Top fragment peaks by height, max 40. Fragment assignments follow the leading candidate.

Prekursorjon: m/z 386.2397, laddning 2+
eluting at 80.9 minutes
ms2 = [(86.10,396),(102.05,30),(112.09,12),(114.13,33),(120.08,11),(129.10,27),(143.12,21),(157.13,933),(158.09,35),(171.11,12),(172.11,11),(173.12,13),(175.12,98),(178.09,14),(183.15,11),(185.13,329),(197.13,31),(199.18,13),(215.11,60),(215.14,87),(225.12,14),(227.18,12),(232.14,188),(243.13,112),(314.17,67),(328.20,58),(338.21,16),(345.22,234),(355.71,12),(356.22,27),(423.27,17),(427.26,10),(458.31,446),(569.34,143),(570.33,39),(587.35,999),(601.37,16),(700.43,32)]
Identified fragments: y1 at 175.12, y2 at 232.14, y3 at 345.22, y4 at 458.31, y5 at 587.35, y6 at 700.43, b2 at 185.13, b3 at 314.17, b4 at 427.26, y1-NH3 at 158.09, y2-NH3 at 215.11, y3-NH3 at 328.20, y5-H2O at 569.34, a2 at 157.13, int IG-CO at 143.12, int IG at 171.11, int LI-CO at 199.18, int LE-CO at 215.14, int LE-H2O at 225.12, int LI at 227.18, int LE at 243.13, int LEL-H2O at 338.21, int LEL at 356.22, immonium L/I at 86.10, immonium E at 102.05, immonium R-NH3 at 112.09
Likeliest peptide: ALELIGR (confidence 0.50); alternatively ALELLGR (confidence 0.50)
These differ only by I and L, which have the same mass.
Observed mass: 770.465 Da

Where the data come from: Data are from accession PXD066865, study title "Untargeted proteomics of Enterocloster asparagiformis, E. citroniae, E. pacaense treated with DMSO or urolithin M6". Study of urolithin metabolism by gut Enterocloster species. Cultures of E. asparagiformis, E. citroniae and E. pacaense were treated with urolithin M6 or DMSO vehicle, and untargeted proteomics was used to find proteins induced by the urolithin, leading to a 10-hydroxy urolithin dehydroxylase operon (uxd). Sample conditions: material: cell lysate; treatment: vehicle (DMSO); time: 4 h. Digestion protease: trypsin. Data acquired on Orbitrap Fusion.